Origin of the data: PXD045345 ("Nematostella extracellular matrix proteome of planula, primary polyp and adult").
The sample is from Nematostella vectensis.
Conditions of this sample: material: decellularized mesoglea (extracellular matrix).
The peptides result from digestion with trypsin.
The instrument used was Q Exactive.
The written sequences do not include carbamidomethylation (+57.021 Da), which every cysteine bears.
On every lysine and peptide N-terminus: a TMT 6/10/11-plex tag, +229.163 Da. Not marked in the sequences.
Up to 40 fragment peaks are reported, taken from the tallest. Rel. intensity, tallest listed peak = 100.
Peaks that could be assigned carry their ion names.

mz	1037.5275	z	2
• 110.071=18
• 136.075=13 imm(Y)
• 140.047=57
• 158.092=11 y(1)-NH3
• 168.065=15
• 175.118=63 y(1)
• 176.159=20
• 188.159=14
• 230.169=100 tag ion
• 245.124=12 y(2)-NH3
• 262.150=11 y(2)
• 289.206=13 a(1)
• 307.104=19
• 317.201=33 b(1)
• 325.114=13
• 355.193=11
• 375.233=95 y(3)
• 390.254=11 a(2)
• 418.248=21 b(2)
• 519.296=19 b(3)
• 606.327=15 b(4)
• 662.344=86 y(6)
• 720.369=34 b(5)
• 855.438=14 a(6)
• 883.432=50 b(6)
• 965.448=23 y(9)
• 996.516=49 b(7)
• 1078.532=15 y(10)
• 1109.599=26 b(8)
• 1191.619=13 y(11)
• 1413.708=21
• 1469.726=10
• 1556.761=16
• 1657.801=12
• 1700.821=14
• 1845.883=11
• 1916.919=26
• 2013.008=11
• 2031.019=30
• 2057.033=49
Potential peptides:
1. STTSNYLISTDATDLSR: 0.99
Modified residues: only the fixed ones
Theoretical neutral mass: 2073.0429 Da
Mass error: -1.2 ppm
Matched intensity: 66%
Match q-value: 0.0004
From protein: Tubby-like protein (NEMVEDRAFT_v1g113757, A7SD12)
Location: 51-67
Taxon: Nematostella vectensis
Order not shown by the fragments: S9-D11, A12-D14